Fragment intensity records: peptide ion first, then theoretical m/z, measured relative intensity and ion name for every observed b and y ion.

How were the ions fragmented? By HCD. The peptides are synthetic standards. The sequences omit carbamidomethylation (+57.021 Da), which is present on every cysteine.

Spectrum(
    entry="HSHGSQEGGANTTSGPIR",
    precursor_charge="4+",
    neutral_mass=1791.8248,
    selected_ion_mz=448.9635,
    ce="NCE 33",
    m_z=np.array([175.119,181.582,193.132,210.093,221.642,225.098,253.609,255.109,265.158,288.203,317.638,362.157,382.160,385.256,388.499,410.670,419.179,439.181,442.277,474.700,506.211,529.309,531.721,582.245,630.357,634.269,731.405,763.312,820.333,877.355,948.392]),
    ab=np.array([14.4,7.0,9.7,5.2,0.7,7.9,8.0,0.8,0.9,4.2,11.1,4.4,12.3,16.9,1.1,18.5,3.7,53.3,35.3,16.0,5.6,100.0,9.4,1.2,18.0,5.8,3.3,4.3,1.9,7.5,7.6]),
    ion=["y(1)","b(3)++","y(3)++","b(4)++","y(4)++","b(2)","b(5)++","b(7)+++","y(5)++","y(2)","b(6)++","b(3)","b(7)++","y(3)","b(12)+++","b(8)++","b(4)","b(9)++","y(4)","b(10)++","b(5)","y(5)","b(11)++","b(12)++","y(6)","b(6)","y(7)","b(7)","b(8)","b(9)","b(10)"]
)

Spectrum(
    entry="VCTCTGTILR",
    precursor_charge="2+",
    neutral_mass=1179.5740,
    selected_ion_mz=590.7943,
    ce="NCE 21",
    m_z=np.array([175.119,260.106,288.203,361.154,401.287,461.245,502.335,541.260,559.356,660.404,820.435,921.482,1081.513]),
    ab=np.array([8.5,71.6,2.7,13.2,3.6,8.0,3.0,46.2,23.1,18.6,23.7,100.0,3.8]),
    ion=["y(1)","b(2)","y(2)","b(3)","y(3)","y(8)++","y(4)","y(9)++","y(5)","y(6)","y(7)","y(8)","y(9)"]
)

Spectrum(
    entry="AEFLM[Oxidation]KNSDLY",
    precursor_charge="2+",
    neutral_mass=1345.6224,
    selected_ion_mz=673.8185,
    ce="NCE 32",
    m_z=np.array([182.081,201.087,295.165,348.155,461.239,526.740,608.275,736.370,739.362,850.413,886.398,937.445,999.482,1052.472,1146.550,1165.556]),
    ab=np.array([83.8,100.0,30.2,54.8,12.4,8.0,15.6,6.0,25.5,10.2,24.3,8.3,13.2,64.1,9.1,3.3]),
    ion=["y(1)","b(2)","y(2)","b(3)","b(4)","b(9)++","b(5)","b(6)","y(6)","b(7)","y(7)","b(8)","y(8)","b(9)","y(9)","b(10)"]
)